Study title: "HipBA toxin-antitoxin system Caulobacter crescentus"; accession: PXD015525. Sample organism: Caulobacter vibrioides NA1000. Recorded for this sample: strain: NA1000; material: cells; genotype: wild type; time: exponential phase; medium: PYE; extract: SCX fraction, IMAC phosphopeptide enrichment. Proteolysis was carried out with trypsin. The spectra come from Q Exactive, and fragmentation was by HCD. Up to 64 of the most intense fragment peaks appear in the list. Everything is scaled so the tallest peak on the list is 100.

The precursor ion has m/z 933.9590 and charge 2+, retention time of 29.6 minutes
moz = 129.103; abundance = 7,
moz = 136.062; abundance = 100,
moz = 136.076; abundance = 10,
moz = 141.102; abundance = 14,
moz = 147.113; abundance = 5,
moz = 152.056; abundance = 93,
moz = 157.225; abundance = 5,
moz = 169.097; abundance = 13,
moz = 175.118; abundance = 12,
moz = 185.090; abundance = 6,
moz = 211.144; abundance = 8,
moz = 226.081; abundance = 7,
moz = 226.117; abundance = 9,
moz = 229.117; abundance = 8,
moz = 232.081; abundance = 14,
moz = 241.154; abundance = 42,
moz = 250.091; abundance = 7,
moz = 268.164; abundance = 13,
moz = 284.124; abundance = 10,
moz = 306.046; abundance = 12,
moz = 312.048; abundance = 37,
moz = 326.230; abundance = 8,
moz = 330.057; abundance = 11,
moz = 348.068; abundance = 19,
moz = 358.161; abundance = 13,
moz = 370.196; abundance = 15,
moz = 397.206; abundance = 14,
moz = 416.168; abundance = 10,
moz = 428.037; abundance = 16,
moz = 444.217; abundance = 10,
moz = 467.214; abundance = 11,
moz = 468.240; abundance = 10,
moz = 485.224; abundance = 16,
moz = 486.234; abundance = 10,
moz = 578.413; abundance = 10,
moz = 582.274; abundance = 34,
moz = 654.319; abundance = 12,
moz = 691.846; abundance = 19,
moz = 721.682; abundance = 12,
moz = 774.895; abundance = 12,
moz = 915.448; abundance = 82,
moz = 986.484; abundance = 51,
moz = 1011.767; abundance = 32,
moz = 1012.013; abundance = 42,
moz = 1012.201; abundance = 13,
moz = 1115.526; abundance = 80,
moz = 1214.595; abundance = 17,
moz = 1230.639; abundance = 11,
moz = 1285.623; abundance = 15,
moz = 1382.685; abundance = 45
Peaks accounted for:
ion	m/z
y_1	175.118
y_7	915.448
y_8	986.484
y_9	1115.526
y_10	1214.595
y_11	1285.623
y_12	1382.685
y_12(2+)	691.846
b_2	241.154
b_3	370.196
b_4	485.224
b_5	582.274
b_4-18	467.214
int(PA-28)	141.102
int(PA)	169.097
int(VE)	229.117
int(PAV)	268.164
int(DPA)	284.124
int(LED)	358.161
int(PAVE)	397.206
int(PAVEA)	468.240
First choice: [Formyl]-VLEDPAVEAPEFVHMR (65%); alternatively something else (35%)
Precursor neutral mass: 1865.903 Da